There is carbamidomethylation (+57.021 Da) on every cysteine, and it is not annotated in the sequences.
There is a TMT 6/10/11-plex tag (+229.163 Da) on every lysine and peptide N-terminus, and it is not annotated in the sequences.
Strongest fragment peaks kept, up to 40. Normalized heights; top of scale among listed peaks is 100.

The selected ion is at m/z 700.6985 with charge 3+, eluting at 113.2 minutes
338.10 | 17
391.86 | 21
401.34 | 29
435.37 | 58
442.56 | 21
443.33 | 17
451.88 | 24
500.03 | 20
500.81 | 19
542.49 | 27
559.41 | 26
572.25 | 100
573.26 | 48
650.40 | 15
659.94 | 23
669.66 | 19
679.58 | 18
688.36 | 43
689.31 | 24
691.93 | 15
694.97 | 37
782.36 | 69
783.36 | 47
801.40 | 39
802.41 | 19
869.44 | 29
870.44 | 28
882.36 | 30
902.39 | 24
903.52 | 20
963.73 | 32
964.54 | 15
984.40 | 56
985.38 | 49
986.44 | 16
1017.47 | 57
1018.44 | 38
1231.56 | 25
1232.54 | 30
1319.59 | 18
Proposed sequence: ISEELTDVDSPLPHYR (99%)
Mods: only the fixed ones | Error: -0.1 ppm | Share of listed intensity explained: 70% | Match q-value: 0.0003 | Source protein: Ermin (ERMN, Q8TAM6) | Observed mass: 2099.074 Da
What each peak is: 572.25 y4; 782.36 y6; 435.37 y7 2+; 1017.47 b7; 984.40 y8; 573.26 y4 isotope; 688.36 b4; 801.40 b5; 1018.44 b7 isotope; 694.97 p-H2O 3+; 963.73 b15 2+; 882.36 b14 2+; 401.34 b5 2+; 869.44 y7; 542.49 y9 2+; 1231.56 b9; 902.39 b6; 451.88 b6 2+; 689.31 b4 isotope; 659.94 b10 2+; 391.86 y6 2+; 802.41 b5 isotope; 338.10 y2; 650.40 y11 2+

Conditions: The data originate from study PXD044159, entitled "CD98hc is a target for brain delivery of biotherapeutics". The origin of the sample is Homo sapiens. The enzyme used for digestion was trypsin. Fragmentation: CID; instrument: Orbitrap Fusion. Low-resolution MS/MS; allow 0.5 m/z on fragment masses.